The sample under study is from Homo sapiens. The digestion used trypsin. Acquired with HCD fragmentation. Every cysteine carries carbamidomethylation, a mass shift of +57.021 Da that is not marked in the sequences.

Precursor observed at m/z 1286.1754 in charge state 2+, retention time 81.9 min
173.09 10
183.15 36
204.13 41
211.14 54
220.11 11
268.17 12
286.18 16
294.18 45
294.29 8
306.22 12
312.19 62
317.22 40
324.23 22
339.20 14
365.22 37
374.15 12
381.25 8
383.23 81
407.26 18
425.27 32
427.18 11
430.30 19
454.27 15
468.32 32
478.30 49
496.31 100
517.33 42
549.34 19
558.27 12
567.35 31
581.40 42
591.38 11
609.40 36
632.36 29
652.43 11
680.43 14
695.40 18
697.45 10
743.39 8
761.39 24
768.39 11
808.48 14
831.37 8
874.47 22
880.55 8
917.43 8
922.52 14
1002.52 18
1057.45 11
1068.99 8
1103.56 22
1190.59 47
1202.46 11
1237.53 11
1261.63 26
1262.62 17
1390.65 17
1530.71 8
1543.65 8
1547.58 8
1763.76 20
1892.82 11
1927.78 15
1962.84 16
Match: LPLTALAQNMQEASTQLEDSLLGK (very high, 99%)
Calculated monoisotopic mass: 2570.3262 Da | Precursor mass error: +3.9 ppm | Matched intensity: 67% | Protein: Rho GTPase-activating protein 17 (ARHGAP17, Q68EM7) | Position in protein: 69-92 | Order not shown by the fragments: L1-P2, N9-Q16, G23-K24
Peak identities: {"int. TA": 173.09, "a2": 183.15, "y2": 204.13, "b2": 211.14, "int. LTA-H2O": 268.17, "int. LTA": 286.18, "int. PLT-H2O": 294.18, "b3-H2O": 306.22, "int. PLT": 312.19, "y3": 317.22, "b3": 324.23, "int. QNM": 374.15, "int. PLTA": 383.23, "b4-H2O": 407.26, "b4": 425.27, "y4": 430.30, "a5": 468.32, "b5-H2O": 478.30, "b5": 496.31, "y5": 517.33, "int. PLTALA": 567.35, "a6": 581.40, "b6-H2O": 591.38, "b6": 609.40, "y6": 632.36, "a7": 652.43, "b7": 680.43, "y7-H2O": 743.39, "y7": 761.39, "b8": 808.48, "y8": 874.47}